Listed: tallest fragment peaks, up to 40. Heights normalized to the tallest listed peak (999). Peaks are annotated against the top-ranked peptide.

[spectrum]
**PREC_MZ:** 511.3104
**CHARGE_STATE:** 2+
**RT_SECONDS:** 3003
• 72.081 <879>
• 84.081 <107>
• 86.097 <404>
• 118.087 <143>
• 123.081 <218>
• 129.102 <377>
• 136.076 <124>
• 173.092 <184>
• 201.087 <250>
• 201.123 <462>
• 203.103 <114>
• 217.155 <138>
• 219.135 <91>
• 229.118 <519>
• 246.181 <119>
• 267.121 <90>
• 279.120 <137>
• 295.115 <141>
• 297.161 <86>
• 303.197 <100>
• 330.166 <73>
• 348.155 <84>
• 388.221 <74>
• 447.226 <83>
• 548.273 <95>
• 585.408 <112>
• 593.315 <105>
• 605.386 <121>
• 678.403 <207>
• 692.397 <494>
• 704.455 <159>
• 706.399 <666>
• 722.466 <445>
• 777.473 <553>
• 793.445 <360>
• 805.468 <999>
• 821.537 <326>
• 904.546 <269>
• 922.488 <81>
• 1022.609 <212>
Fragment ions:
118.087: y1
217.155: y2
585.408: y5
722.466: y6
821.537: y7
201.087: b2
593.315: b5
297.161: b5^2
706.399: b6
805.468: b7
173.092: a2
678.403: a6
777.473: a7
72.081: immonium V
86.097: immonium L/I
ID: AEVHRLVVV
Confidence in the match: near certain
Close rivals: none found
Elemental formula: C46H80N14O12 | Monoisotopic mass: 1020.6080 Da | Mass error: -1.7 ppm | Share of listed intensity explained: 54% | Cleavages seen: 7 of 8 | Observed mass: 1020.606 Da
Likely co-fragmented peptide: VETPSYVKV [z=2] - b2 229.118, y2 246.181, b3 330.166, y6 692.397, y7 793.445, y8 922.488

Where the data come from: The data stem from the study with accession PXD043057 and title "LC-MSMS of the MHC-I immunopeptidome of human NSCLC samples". The analysed material came from Homo sapiens. There was no protease digestion in this experiment. Acquisition instrument: orbitrap.